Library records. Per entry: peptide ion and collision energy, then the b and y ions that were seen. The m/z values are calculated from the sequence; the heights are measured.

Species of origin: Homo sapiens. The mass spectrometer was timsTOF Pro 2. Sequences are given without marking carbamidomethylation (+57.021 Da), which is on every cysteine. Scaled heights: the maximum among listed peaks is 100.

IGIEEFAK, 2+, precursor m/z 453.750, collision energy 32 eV
793.409[21] = y7+; 736.388[28] = y6+; 623.304[28] = y5+; 542.282[19] = b5+; 494.261[42] = y4+; 365.218[100] = y3+; 171.113[25] = b2+

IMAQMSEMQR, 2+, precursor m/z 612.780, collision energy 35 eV
1111.469[12] = y9+; 980.429[21] = y8+; 909.392[29] = y7+; 781.333[100] = y6+; 650.293[87] = y5+; 563.261[28] = y4+; 434.218[63] = y3+; 316.169[54] = b3+

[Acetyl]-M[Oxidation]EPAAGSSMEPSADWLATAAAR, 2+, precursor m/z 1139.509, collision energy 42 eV
1576.742[57] = y15+; 1489.710[63] = y14+; 1358.670[52] = y13+; 1229.627[12] = y12+; 1045.542[12] = y10+; 974.505[100] = y9+; 789.308[61] = b8+; 673.399[67] = y7+
560.315[92] = y6+; 388.230[87] = y4+

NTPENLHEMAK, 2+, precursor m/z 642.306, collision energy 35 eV
1068.514[100] = y9+; 971.461[72] = y8+; 935.422[54] = b8+; 842.419[97] = y7+; 728.376[51] = y6+; 615.292[85] = y5+; 478.233[52] = y4+; 442.193[61] = b4+
349.190[42] = y3+

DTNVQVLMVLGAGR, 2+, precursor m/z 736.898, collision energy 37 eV
1142.671[20] = y11+; 1043.603[35] = y10+; 1000.513[51] = b9+; 915.544[46] = y9+; 901.445[37] = b8+; 816.476[59] = y8+; 770.404[43] = b7+; 703.392[55] = y7+
657.320[60] = b6+; 572.352[41] = y6+; 558.252[40] = b5+; 473.283[75] = y5+; 430.193[62] = b4+; 360.199[100] = y4+; 331.125[39] = b3+; 232.140[43] = y2+
217.082[55] = b2+